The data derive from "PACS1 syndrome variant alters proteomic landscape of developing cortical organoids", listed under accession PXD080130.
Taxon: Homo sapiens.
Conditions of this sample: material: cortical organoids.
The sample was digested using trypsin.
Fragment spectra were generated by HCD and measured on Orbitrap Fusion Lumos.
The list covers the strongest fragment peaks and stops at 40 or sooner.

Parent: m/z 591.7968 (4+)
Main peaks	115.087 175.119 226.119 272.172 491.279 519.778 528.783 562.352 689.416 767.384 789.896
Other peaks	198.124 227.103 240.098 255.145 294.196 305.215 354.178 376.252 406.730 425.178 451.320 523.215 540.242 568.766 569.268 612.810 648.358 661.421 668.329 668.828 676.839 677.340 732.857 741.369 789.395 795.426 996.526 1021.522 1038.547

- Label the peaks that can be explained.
  m/z 175.119: y1+
m/z 272.172: y2+
m/z 568.766: y9++
m/z 376.252: b1+
m/z 491.279: b2+
m/z 689.416: b4+
m/z 255.145: y2-NH3+
m/z 406.730: y7-H3PO4++
m/z 1038.547: y9-H3PO4+
m/z 519.778: y9-H3PO4++
m/z 612.810: y11-H3PO4++
m/z 676.839: y12-H3PO4++
m/z 789.395: y14-H3PO4++
m/z 562.352: a3+
m/z 661.421: a4+
m/z 198.124: int. PQ-CO
m/z 226.119: int. PQ
m/z 227.103: int. PE
m/z 354.178: int. PQQ
m/z 540.242: int. PQQAD
m/z 305.215: tag ion
m/z 569.268: y9++ M+1
m/z 677.340: y12-H3PO4++ M+1

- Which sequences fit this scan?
  1. [TMTpro]-ADVVPQQADPEFPRAS[Phospho]PR | confident

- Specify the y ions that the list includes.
  y1, y2 and y9.